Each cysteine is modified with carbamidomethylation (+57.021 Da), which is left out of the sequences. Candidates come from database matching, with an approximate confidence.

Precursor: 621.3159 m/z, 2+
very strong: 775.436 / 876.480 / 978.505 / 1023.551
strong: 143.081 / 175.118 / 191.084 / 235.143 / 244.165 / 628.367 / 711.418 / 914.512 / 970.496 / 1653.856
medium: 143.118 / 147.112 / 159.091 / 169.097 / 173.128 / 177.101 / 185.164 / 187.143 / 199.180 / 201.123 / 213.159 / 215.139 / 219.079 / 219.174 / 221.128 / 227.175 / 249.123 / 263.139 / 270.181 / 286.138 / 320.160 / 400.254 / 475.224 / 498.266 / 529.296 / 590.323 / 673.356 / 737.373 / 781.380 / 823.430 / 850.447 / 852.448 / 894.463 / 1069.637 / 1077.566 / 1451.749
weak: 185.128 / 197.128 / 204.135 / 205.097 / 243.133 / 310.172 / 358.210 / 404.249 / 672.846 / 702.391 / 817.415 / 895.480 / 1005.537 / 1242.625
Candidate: SMFTFVEK[+27.9949]PK
P(correct): 0.90
Runners-up: none found
PTMs: formylation on K8
Molecular formula: C58H88N12O16S
Calculated mass: 1240.6162 Da
Share of listed intensity explained: 33%
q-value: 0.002
Organism: Homo sapiens
Fragment matches: y1 147.11 | a2 191.08 | b2 219.08 | y2 244.17 | y3 400.25 | y4 529.30 | y5 628.37 | y6 775.44 | y7 876.48 | y8-H2O 1005.54 | y8 1023.55

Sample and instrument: Source species: Homo sapiens. Experimental condition: material: kidney glomeruli (laser-microdissected, FFPE biopsy); clinical group: membranous nephropathy. Protease for the digest: trypsin. Instrument used: Q Exactive.